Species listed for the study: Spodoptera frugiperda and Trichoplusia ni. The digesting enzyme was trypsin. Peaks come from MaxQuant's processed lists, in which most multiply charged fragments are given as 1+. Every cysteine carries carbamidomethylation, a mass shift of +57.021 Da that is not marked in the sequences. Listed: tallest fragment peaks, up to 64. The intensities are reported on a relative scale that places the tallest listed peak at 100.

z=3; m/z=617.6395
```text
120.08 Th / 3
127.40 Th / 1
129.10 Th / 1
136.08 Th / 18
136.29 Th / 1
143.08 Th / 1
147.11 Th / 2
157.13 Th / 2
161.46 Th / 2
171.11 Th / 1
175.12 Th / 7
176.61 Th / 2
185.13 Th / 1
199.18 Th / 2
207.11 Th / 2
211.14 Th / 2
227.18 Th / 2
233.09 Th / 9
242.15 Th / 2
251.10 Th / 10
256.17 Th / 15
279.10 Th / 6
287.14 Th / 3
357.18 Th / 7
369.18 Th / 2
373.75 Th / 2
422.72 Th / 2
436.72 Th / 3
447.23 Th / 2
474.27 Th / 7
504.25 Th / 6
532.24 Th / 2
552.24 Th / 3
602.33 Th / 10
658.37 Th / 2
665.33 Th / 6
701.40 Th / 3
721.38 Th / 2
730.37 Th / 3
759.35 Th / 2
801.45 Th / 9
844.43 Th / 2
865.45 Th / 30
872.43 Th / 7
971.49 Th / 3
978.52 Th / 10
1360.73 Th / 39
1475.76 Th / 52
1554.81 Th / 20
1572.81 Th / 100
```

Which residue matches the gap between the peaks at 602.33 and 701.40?
Between the peaks lies a gap of 99.07, matching valine (V), for which the residue mass is 99.07.

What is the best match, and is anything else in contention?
{"YDPN(+0.98)GFRDALVQGLER": 0.90}

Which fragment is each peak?
120.08 is imm(F), 136.08 is imm(Y), 157.13 is int(AL-CO), 171.11 is int(GL), 175.12 is y1+, 185.13 is int(AL), 251.10 is a2+, 279.10 is b2+, 287.14 is y2-NH3+, 474.27 is y4+, 602.33 is y5+, 701.40 is y6+, 844.43 is y15++, 1360.73 is y12+, 1475.76 is y13+, 1554.81 is y14-H2O+, 1572.81 is y14+